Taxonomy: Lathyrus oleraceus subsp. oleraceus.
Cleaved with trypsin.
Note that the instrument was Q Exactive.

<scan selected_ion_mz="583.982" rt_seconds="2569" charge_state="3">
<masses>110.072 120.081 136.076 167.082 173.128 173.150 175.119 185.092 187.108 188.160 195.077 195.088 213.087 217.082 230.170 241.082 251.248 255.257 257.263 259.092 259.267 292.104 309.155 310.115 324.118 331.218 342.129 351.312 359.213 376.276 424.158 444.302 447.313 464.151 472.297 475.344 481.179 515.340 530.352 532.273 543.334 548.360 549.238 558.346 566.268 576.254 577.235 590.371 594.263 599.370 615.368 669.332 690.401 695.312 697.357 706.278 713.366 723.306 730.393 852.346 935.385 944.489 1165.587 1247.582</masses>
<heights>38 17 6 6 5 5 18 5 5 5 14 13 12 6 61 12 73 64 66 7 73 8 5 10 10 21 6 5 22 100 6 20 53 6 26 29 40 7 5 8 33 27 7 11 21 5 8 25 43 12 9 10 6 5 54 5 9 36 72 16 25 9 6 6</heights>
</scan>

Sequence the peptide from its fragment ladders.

Precursor record: m/z 583.982 | charge 3+ | neutral mass 1748.924 Da.

Stepping through the y ions from the C-terminus, beginning from water plus a proton (19.018):
y1 376.276: +357.258 = K(+229.16)
y2 475.344: +99.068 = V
y3 590.371: +115.027 = D
Intact peptide (MH+) less the final y ion: 1159.56 = residues not identified by this step

b-ion ladder, read starting at the N-terminus, from a single proton (1.007):
b1 331.218: +330.211 = T with the terminal +229.16
b2 444.302: +113.084 = L/I
b3 558.346: +114.044 = N
b4 615.368: +57.022 = G
b5 730.393: +115.025 = D
b7 944.489: +214.096 = perhaps D + V (order unknown)

Given the precursor mass, the b ion at 944.489 and the y ion at 590.371 break bonds that are 216.08 apart: perhaps C + L/I, or D + T, or E + S (order unknown)

What the steps support is (+229.16)-TLNGD[214.096][216.08]DVK(+229.16); they leave the rest open. Any L could be I.

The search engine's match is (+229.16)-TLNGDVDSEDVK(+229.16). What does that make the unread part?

- VD: calculated 214.095, observed 214.096
- SE: calculated 216.075, observed 216.08
Whole peptide: calculated 1748.920 Da, measured 1748.924.

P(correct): 99%
Assigned peaks:
m/z 376.28: y1
m/z 475.34: y2
m/z 590.37: y3
m/z 331.22: b1
m/z 444.30: b2
m/z 558.35: b3
m/z 615.37: b4
m/z 730.39: b5
m/z 944.49: b7
m/z 713.37: b5-NH3
m/z 530.35: a3
m/z 230.17: intact tag